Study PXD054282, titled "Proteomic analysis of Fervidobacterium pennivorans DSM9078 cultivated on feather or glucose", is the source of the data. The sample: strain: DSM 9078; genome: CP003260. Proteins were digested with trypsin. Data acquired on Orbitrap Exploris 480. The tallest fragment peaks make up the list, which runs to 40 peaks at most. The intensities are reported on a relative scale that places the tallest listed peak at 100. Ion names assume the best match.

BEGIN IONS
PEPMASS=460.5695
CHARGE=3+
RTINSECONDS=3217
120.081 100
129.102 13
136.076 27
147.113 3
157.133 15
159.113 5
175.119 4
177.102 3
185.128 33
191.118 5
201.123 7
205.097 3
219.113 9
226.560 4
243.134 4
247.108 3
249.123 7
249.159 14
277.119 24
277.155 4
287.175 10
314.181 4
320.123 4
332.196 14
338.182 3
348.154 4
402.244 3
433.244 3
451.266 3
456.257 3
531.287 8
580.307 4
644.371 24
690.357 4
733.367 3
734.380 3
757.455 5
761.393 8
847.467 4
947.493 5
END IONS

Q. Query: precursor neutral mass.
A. 1378.687 Da = 3 × (m/z − 1.00728).

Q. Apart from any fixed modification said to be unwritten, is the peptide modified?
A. No.

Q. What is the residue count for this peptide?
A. Peptide length = 13 residues.

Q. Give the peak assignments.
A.
147.113,y1
456.257,y4
761.393,y7
947.493,y9
205.097,b2
320.123,b3
129.102,y1-H2O
177.102,a2
120.081,imm(F)

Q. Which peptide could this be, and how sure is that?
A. FGDISVASFHATK
Assignment confidence: very strong, 99%

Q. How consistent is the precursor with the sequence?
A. Against the calculated m/z of 460.5700, the error is -1.0 ppm.

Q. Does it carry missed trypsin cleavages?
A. No, none.